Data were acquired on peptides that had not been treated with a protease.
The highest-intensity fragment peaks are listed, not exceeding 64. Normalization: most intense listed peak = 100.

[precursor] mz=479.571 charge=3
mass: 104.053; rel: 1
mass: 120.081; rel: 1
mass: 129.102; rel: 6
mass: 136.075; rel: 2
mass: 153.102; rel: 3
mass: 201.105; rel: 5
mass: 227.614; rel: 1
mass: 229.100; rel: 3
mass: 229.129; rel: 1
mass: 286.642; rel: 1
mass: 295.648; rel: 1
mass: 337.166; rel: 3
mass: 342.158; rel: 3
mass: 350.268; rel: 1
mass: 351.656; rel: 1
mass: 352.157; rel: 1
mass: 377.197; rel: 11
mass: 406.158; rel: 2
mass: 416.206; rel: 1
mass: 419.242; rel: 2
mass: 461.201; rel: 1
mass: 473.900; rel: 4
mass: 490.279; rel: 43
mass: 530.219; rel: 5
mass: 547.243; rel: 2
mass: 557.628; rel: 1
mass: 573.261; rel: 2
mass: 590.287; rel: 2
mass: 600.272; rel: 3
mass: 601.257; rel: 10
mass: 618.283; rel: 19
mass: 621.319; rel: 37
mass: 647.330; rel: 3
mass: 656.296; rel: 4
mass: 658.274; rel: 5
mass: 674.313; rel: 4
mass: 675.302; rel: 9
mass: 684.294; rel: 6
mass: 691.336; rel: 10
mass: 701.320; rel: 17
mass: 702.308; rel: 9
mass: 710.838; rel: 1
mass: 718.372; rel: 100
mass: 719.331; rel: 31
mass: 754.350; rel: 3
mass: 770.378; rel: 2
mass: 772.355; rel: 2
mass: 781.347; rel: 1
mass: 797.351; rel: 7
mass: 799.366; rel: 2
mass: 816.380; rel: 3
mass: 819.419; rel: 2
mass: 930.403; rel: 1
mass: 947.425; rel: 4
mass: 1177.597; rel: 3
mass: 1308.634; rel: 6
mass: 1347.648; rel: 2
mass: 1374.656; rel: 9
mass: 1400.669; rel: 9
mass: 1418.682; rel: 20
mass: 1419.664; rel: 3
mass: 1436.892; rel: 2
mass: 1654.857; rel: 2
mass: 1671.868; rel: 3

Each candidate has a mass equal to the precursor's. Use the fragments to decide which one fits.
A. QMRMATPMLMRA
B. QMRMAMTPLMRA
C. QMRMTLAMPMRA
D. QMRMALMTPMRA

Which one? A, QMRMATPMLMRA.

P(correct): 0.99
What each peak is:
  104.053 imm(M)
  201.105 internal PM-28
  229.100 internal PM
  229.129 y(2)-17
  351.656 b(6)-17^2
  377.197 y(3)
  416.206 b(3)
  490.279 y(4)
  530.219 b(4)-17
  547.243 b(4)
  590.287 a(5)
  600.272 b(5)-18
  601.257 b(5)-17
  618.283 b(5)
  621.319 y(5)
  691.336 a(6)
  701.320 b(6)-18
  702.308 b(6)-17
  718.372 y(6)
  719.331 b(6)
  816.380 b(7)
  819.419 y(7)
  930.403 b(8)-17
  947.425 b(8)
  1177.597 y(10)
  1308.634 y(11)
  1347.648 b(11)